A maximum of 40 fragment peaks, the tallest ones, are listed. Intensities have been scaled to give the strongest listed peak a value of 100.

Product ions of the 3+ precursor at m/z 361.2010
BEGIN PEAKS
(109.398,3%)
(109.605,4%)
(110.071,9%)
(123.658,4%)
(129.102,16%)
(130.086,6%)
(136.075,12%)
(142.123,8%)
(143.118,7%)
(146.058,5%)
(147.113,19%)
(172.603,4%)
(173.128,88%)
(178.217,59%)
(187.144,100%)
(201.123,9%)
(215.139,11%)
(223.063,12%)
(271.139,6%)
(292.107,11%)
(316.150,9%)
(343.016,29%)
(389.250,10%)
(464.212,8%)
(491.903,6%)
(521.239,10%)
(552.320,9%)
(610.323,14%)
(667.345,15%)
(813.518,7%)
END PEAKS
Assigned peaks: 147.113 -> y1, 389.250 -> y2, 552.320 -> y3, 667.345 -> y4, 215.139 -> b2, 129.102 -> y1-H2O, 130.086 -> y1-NH3, 187.144 -> a2, 316.150 -> int(SLD), 521.239 -> int(DYK(gg)), 136.075 -> immonium Y
First choice: TISLDYK(gg)K
Chance of being right: 0.99
Competing matches: n/a
Chemical formula: C48H80N12O16 | Calculated mass: 1080.5815 Da | Precursor error: -0.3 ppm | Explained intensity: 43% | Protein match: Activating signal cointegrator 1 complex subunit 3 (ASCC3, Q8N3C0) | Position in protein: 191-198 | Taxon: Homo sapiens

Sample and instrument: Species: Homo sapiens. Conditions of this sample: strain: HEK293T; material: cells; genotype: mysterin RING finger and RZ finger mutant (H4014N/H4509A) overexpression; extract: K-ε-GG ubiquitin remnant peptide enrichment. Digested with trypsin. The peptide ions were fragmented by HCD; the mass spectrometer was Orbitrap Fusion Lumos.